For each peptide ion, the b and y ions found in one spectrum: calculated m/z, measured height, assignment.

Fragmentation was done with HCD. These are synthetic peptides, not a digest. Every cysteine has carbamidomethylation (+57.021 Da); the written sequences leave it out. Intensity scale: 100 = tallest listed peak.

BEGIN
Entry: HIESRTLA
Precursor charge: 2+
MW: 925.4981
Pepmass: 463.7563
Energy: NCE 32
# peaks
(203.139 2.00) (y2)
(251.150 26.00) (b2)
(312.167 2.00) (b5²⁺)
(362.690 4.00) (b6²⁺)
(419.233 5.00) (b7²⁺)
(460.288 1.00) (y4)
(547.320 23.00) (y5)
(676.362 100.00) (y6)
(789.446 72.02) (y7)
END

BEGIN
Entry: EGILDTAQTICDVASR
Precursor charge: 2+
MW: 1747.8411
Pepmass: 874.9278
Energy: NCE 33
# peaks
(175.119 13.00) (y1)
(187.071 47.00) (b2)
(262.151 18.99) (y2)
(300.155 72.02) (b3)
(333.188 31.01) (y3)
(413.239 6.00) (b4)
(432.257 40.99) (y4)
(528.266 9.00) (b5)
(547.283 21.00) (y5)
(611.298 18.99) (y11²⁺)
(629.314 5.00) (b6)
(700.351 5.00) (b7)
(707.314 68.99) (y6)
(810.406 2.00) (y15²⁺)
(820.398 48.00) (y7)
(828.410 3.00) (b8)
(921.446 100.00) (y8)
(929.457 2.00) (b9)
(1049.504 85.99) (y9)
(1120.542 79.00) (y10)
(1221.589 74.02) (y11)
(1336.616 95.02) (y12)
(1449.700 30.00) (y13)
END

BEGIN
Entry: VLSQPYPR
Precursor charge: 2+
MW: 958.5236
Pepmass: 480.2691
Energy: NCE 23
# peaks
(175.119 2.00) (y1)
(213.160 48.00) (b2)
(266.648 3.00) (y4²⁺)
(272.172 5.00) (y2)
(300.192 6.00) (b3)
(330.677 2.00) (y5²⁺)
(374.193 18.01) (y6²⁺)
(428.250 11.00) (b4)
(430.735 8.00) (y7²⁺)
(435.235 2.00) (y3)
(532.288 100.00) (y4)
(660.346 11.00) (y5)
(747.378 97.02) (y6)
(860.462 7.00) (y7)
END

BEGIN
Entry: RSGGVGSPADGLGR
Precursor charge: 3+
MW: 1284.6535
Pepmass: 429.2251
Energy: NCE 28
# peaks
(175.119 3.00) (y1)
(229.130 2.00) (b5²⁺)
(232.140 8.00) (y2)
(257.640 4.00) (b6²⁺)
(301.162 5.00) (b3)
(343.185 100.00) (y7²⁺)
(345.224 4.00) (y3)
(349.683 2.00) (b8²⁺)
(358.183 16.00) (b4)
(386.701 4.00) (y8²⁺)
(402.246 47.00) (y4)
(457.252 25.00) (b5)
(493.257 2.00) (y11²⁺)
(514.273 50.98) (b6)
(517.273 70.02) (y5)
(556.278 3.00) (b13²⁺)
(588.310 56.01) (y6)
(601.305 87.99) (b7)
(685.363 56.01) (y7)
(769.395 2.00) (b9)
(772.395 1.00) (y8)
(829.416 2.00) (y9)
END

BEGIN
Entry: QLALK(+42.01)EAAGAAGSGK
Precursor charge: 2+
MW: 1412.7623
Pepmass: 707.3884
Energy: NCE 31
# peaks
(147.113 5.00) (y1)
(204.134 12.00) (y2)
(242.150 37.99) (b2)
(291.166 11.00) (y3)
(313.187 47.00) (b3)
(348.188 27.00) (y4)
(419.225 29.00) (y5)
(426.271 14.00) (b4)
(490.262 12.00) (y6)
(494.757 15.00) (y11²⁺)
(547.283 43.99) (y7)
(551.299 8.00) (y12²⁺)
(586.817 1.00) (y13²⁺)
(596.377 3.00) (b5)
(618.321 39.99) (y8)
(689.358 72.02) (y9)
(725.419 2.00) (b6)
(818.400 100.00) (y10)
(867.493 1.00) (b8)
(988.506 70.02) (y11)
(1101.590 40.99) (y12)
(1172.627 60.01) (y13)
(1285.711 3.00) (y14)
END

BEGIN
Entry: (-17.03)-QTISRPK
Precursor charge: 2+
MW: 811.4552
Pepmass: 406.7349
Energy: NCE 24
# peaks
(147.113 4.00) (y1)
(213.087 6.00) (b2)
(244.166 28.00) (y2)
(300.695 33.01) (y5²⁺)
(326.171 5.00) (b3)
(351.219 4.00) (y6²⁺)
(400.267 26.00) (y3)
(413.203 7.00) (b4)
(487.299 100.00) (y4)
(569.304 36.01) (b5)
(600.383 14.00) (y5)
(666.357 1.00) (b6)
END

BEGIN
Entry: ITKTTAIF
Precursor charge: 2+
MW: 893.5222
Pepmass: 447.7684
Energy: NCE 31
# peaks
(166.086 100.00) (y1)
(215.139 6.00) (b2)
(279.170 8.00) (y2)
(343.234 5.00) (b3)
(444.282 5.00) (b4)
(545.329 3.00) (b5)
(616.366 50.98) (b6)
(680.398 9.00) (y6)
(729.451 6.00) (b7)
(781.445 11.00) (y7)
END

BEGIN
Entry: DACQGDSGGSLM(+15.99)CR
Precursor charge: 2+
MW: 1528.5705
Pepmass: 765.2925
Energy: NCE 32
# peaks
(175.119 10.00) (y1)
(187.071 27.00) (b2)
(335.150 27.00) (y2)
(347.102 54.98) (b3)
(475.161 5.00) (b4)
(482.185 28.00) (y3)
(532.182 11.00) (b5)
(592.245 6.00) (y11²⁺)
(595.269 16.00) (y4)
(647.209 4.00) (b6)
(672.260 15.00) (y12²⁺)
(682.301 18.99) (y5)
(734.241 2.00) (b7)
(739.323 28.00) (y6)
(791.262 2.00) (b8)
(796.344 54.00) (y7)
(848.284 1.00) (b9)
(883.376 64.99) (y8)
(998.403 27.00) (y9)
(1055.424 100.00) (y10)
(1183.483 27.00) (y11)
(1343.514 3.00) (y12)
END

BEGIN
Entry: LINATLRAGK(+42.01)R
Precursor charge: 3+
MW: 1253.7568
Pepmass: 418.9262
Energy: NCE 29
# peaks
(175.119 2.00) (y1)
(227.175 3.00) (b2)
(422.262 3.00) (y7²⁺)
(457.780 7.00) (y8²⁺)
(473.283 2.00) (y4)
(514.802 100.00) (y9²⁺)
(571.344 27.00) (y10²⁺)
END